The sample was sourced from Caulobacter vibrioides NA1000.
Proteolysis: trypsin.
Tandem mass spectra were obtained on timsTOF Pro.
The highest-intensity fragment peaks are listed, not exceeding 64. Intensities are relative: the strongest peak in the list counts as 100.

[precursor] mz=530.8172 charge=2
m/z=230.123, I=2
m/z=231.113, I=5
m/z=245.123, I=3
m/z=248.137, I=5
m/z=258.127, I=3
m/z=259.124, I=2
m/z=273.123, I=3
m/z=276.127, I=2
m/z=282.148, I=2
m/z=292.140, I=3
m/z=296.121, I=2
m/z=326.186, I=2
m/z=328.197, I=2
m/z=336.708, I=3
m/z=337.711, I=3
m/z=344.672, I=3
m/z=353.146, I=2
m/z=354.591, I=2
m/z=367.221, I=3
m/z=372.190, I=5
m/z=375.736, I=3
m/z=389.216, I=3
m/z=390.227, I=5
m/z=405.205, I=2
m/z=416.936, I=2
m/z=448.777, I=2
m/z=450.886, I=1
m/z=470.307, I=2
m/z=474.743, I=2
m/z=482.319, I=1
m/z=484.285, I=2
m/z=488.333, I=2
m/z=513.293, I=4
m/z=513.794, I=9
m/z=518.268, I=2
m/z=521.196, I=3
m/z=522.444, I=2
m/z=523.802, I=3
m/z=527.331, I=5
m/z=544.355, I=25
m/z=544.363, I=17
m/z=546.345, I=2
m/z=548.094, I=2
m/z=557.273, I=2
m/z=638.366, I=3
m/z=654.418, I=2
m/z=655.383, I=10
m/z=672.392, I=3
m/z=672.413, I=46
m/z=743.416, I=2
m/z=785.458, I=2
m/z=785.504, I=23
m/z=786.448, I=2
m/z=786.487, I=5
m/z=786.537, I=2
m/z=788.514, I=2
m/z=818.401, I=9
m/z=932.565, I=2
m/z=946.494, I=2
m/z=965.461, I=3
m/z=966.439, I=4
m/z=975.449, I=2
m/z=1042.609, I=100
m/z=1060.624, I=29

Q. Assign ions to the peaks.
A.
y_5 544.355
y_6 672.413
y_6^2+ 336.708
y_7 785.504
y_8 932.565
b_3 389.216
y_4-NH3 470.307
y_5-NH3 527.331
y_6-NH3 655.383
y_6-NH3^2+ 328.197
b_2-H2O 258.127
b_3-NH3 372.190
b_5-NH3 557.273
a_2 248.137
precursor 1060.624

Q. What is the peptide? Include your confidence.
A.
  QFLQGALKR: 0.99

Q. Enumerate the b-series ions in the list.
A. b3.

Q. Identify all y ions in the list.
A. y5, y6, y7 and y8.